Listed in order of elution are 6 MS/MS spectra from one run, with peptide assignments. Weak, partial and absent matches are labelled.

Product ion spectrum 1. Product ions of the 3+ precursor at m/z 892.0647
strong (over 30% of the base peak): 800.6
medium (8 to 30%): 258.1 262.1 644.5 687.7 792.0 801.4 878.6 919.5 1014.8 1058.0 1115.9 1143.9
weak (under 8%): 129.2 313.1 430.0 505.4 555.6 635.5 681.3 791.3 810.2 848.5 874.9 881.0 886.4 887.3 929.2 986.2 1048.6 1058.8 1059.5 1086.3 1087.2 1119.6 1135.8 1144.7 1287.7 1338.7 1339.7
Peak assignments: 129.2 b2; 258.1 b3; 262.1 y2; 505.4 y4; 644.5 y12^2+; 687.7 y13^2+; 800.6 y16^2+; 878.6 y18^2+ or b21^2+; 886.4 precursor-18^3+; 919.5 y8 or b11; 929.2 y19^2+; 986.2 y20^2+; 1014.8 y21^2+; 1048.6 y9; 1058.0 y22^2+; 1119.6 y10; 1143.9 y25^2+; 1287.7 y12
Interpretation: AGEMGGGSGNTGVPGASPAAEGNKN[Deamidated]QDSR, 0.60; alternatively AGEMGGGSGNTGVPGASPAAEGN[Deamidated]KNQDSR, 0.35; alternatively AGEMGGGSGNTGVPGASPAAEGNKNQ[Deamidated]DSR, 0.05
Observed mass: 2673.172 Da

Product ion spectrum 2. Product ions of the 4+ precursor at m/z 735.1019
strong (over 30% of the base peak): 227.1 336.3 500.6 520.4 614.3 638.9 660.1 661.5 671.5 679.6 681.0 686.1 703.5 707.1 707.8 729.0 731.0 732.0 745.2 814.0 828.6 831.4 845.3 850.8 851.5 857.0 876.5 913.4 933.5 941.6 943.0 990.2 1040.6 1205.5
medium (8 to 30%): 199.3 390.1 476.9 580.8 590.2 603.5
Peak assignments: 390.1 y4; 520.4 y9^2+; 590.2 b17-18^3+; 614.3 y6; 679.6 b13^2+; 745.2 y7; 814.0 y22^3+; 876.5 y8; 913.4 y25^3+
Interpretation: ISAVQKDEN[Deamidated]GADKQVNSIYMMSHSGAR, 0.65; alternatively ISAVQKDENGADKQVN[Deamidated]SIYMMSHSGAR, 0.05
Observed mass: 2936.378 Da

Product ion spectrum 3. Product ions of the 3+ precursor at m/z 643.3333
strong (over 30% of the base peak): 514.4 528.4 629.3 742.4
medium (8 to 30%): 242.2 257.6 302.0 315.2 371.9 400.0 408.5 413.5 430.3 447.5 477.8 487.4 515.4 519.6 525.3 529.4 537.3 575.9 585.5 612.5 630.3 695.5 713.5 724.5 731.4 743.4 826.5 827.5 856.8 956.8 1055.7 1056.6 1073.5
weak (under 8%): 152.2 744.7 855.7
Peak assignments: 315.2 y5^2+; 371.9 y6^2+; 400.0 y10^3+; 413.5 y3; 430.3 b3; 477.8 b8-18^2+; 514.4 y4; 515.4 y4 13C; 525.3 b4-18; 528.4 b9-18^2+; 537.3 b9^2+; 629.3 y5; 713.5 b6-18; 724.5 y6-18; 731.4 b6; 742.4 y6; 743.4 y6 13C; 826.5 b7-18; 855.7 y7; 1055.7 b9-18; 1056.6 b9-18 13C; 1073.5 b9
Interpretation: EYHLSTIQTILN[Deamidated]THTR, 0.98
Formula: C84H134N24O28 | Observed mass: 1926.978 Da

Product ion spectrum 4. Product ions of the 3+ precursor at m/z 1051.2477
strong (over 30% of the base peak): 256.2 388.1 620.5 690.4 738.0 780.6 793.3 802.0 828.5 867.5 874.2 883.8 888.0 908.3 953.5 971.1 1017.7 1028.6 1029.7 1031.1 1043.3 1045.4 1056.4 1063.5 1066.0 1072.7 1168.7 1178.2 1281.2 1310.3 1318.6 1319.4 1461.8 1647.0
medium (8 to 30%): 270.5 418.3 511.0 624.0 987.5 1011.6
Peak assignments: -
Interpretation: unknown
Observed mass: 3150.721 Da

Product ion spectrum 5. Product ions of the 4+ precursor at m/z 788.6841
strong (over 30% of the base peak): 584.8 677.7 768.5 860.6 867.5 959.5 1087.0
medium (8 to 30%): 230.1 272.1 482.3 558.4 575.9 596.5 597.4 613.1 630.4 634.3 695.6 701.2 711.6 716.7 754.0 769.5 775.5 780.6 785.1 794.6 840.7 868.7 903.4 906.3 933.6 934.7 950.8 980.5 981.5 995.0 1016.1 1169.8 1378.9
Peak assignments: 230.1 b3; 272.1 y2; 482.3 y4; 584.8 b12^2+; 596.5 y5; 677.7 b20^3+; 701.2 b21^3+; 711.6 y6; 754.0 b15^2+; 768.5 y7; 769.5 y7 13C; 867.5 y8; 868.7 y8 13C; 959.5 b19^2+; 980.5 y9; 1087.0 b22^2+; 1378.9 b14
Interpretation: AASGTKPN[Deamidated]ALQQPLKPSPELAAIVGDNPLPR, 0.55; alternatively AASGTKPNALQ[Deamidated]QPLKPSPELAAIVGDNPLPR, 0.20; alternatively AASGTKPNALQQ[Deamidated]PLKPSPELAAIVGDNPLPR, 0.20
Observed mass: 3150.707 Da

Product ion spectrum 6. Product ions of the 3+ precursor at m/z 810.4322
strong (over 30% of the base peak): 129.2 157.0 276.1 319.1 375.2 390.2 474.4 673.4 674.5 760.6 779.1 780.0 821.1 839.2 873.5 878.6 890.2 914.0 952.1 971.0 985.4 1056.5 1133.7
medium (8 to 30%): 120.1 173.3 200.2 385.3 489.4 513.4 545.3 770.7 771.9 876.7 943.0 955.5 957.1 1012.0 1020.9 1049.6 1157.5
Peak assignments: 120.1 imm F; 276.1 y2; 319.1 b2; 375.2 y3; 390.2 b3; 474.4 y4; 489.4 b4; 545.3 y5; 673.4 y6; 674.5 b6; 760.6 y7; 779.1 b14^2+; 821.1 y15^2+; 873.5 y8; 878.6 y16^2+; 914.0 y17^2+; 943.0 b17^2+; 971.0 y18^2+; 1012.0 y19-17^2+ or y19-18^2+; 1020.9 y19^2+; 1056.5 y20^2+
Interpretation: [Carbamyl]-FQAVNADPKSEVNLLSQAVVTR, 0.75
Observed mass: 2428.275 Da

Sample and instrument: The specimen is from Methylorubrum extorquens PA1. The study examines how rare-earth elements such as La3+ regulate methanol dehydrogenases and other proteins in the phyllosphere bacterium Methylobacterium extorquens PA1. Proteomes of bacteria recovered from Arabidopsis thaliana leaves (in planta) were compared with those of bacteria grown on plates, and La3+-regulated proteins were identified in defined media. The sample: strain: PA1; material: bacterial cells. The sample was digested using trypsin. Data were collected with HCD fragmentation on Orbitrap Fusion. Expect fragment mass errors of up to 0.5 m/z.